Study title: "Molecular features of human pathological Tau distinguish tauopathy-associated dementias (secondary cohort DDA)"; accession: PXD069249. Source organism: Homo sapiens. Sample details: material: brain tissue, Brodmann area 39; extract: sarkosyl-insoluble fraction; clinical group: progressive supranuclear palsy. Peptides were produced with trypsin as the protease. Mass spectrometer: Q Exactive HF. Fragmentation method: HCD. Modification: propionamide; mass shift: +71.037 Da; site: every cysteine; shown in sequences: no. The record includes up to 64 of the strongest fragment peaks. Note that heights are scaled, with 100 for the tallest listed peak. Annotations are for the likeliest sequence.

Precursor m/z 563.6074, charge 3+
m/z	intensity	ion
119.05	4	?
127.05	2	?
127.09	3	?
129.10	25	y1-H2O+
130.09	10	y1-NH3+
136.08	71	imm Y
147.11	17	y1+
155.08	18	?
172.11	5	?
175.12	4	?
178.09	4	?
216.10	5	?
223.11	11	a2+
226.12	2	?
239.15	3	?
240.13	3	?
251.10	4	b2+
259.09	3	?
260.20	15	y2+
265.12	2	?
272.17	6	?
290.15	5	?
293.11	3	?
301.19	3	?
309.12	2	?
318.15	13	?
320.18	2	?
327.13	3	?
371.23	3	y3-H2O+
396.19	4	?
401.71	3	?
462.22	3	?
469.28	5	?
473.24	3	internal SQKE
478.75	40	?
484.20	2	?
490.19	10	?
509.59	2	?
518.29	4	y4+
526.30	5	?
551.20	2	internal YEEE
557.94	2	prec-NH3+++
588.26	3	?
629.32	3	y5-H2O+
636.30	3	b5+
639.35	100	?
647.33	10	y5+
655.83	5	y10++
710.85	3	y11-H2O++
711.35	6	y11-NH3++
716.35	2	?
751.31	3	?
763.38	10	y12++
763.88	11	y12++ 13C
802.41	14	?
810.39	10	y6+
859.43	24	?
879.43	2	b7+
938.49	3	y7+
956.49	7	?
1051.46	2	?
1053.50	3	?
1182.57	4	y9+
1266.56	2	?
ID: YSQKEDKYEEEIK
Confidence: high, 99%
Other candidates: nothing close
Modifications: none | Molecular formula: C74H113N17O28 | Theoretical neutral mass: 1687.7941 Da | Precursor error: +3.7 ppm | Explained intensity: 42% | Backbone bonds with an ion: 11 of 12 | From protein: Tropomyosin alpha-3 chain (TPM3, P06753) | Precursor neutral mass: 1687.800 Da